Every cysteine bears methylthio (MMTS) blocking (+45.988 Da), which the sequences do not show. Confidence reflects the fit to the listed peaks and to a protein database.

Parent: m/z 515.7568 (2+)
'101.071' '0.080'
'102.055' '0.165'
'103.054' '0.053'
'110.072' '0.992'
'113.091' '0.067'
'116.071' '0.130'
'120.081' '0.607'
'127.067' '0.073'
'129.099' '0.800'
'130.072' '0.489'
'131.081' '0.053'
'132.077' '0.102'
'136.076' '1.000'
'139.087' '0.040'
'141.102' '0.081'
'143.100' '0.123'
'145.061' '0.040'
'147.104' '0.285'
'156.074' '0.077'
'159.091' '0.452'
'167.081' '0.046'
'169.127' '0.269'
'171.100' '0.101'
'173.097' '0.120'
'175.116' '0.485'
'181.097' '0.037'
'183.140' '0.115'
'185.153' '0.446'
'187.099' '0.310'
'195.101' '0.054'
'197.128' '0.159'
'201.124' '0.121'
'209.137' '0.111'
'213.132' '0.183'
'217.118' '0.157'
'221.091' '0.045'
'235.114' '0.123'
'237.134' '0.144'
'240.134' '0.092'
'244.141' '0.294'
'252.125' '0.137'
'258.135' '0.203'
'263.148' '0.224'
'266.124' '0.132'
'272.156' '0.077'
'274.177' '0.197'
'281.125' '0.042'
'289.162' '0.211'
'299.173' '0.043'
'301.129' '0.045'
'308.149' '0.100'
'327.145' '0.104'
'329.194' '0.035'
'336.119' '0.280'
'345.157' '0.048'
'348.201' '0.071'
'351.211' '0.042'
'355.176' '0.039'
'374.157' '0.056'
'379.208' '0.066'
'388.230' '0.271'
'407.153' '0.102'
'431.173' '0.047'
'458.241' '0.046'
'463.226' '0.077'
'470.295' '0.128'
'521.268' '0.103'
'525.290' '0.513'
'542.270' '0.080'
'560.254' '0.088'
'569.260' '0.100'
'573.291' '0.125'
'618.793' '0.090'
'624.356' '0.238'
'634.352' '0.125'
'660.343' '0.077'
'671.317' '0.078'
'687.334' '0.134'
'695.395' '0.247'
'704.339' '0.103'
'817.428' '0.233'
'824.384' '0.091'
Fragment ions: {"imm(H)": 110.072, "imm(Y)": 136.076, "a(2)": 145.061, "y(1)": 175.116, "y(5)^2": 263.148, "y(3)": 289.162, "b(3)": 336.119, "y(7)^2": 348.201, "y(4)": 388.230, "b(4)": 407.153, "y(9)^2": 458.241, "y(5)": 525.290, "y(6)": 624.356, "y(7)": 695.395}
Putative peptide: DGYAVHVGGR, probability 99%
Modified residues: none
Calculated monoisotopic mass: 1029.4992 Da
Error: -0.1 ppm
Matched intensity: 33%
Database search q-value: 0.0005
Order taken from the database: G2-Y3

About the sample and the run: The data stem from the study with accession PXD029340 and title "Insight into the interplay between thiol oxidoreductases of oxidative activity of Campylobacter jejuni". The sample was sourced from Campylobacter jejuni subsp. jejuni 81116. Recorded for this sample: strain: 81116; genome: CP000814; material: cells; extract: periplasmic proteins (osmotic shock, TCA precipitation); medium: BHI with 5% fetal bovine serum; time: 16-18 h; setting: microaerobic, 37 °C. Proteins were digested with trypsin. Instrument: Q Exactive.